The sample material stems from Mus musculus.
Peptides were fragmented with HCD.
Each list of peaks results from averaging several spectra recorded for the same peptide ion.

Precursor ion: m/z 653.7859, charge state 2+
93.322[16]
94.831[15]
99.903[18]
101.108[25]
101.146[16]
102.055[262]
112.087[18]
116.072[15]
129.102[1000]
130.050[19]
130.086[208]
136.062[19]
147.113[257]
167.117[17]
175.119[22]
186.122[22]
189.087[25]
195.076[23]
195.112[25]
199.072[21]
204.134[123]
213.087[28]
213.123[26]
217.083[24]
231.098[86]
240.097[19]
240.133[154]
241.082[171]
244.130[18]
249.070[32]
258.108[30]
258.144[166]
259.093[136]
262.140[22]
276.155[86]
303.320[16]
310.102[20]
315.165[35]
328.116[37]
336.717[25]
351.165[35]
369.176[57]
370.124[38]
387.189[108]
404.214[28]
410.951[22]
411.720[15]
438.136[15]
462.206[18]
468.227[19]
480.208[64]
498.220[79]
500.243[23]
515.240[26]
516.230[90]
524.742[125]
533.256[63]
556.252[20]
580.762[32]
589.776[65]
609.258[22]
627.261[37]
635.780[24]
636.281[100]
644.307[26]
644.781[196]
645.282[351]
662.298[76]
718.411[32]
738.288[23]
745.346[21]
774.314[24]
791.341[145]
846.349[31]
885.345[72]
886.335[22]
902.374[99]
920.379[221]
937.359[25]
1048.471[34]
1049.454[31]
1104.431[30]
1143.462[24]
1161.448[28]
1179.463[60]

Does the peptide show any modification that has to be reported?
None.

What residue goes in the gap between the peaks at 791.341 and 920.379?
The observed gap, 129.038, agrees with the residue mass of glutamate (E), 129.043.

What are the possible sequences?
EEKEEEEQEK
Match probability: 0.99

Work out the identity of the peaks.
imm(K) 101.11, a1 102.06, y1-H2O 129.10, y1-NH3 130.09, y1 147.11, a2 231.10, int EQ-H2O 240.10, b2-H2O 241.08, int EQ 258.11, y2-H2O 258.14, b2 259.09, y2 276.16, b3-H2O 369.18, b3 387.19, y3 404.21, b4-H2O 498.22, y4-H2O 515.24, b4 516.23, y8^2+ 524.74, y4 533.26, b5-H2O 627.26, precursor-H2O^2+ 644.78, y5 662.30, b6 774.31, y6 791.34, b7-H2O 885.35, b7-NH3 886.34, y7-H2O 902.37, y7 920.38, y8 1048.47

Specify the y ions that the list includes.
y1, y2, y3, y4, y5, y6, y7 and y8.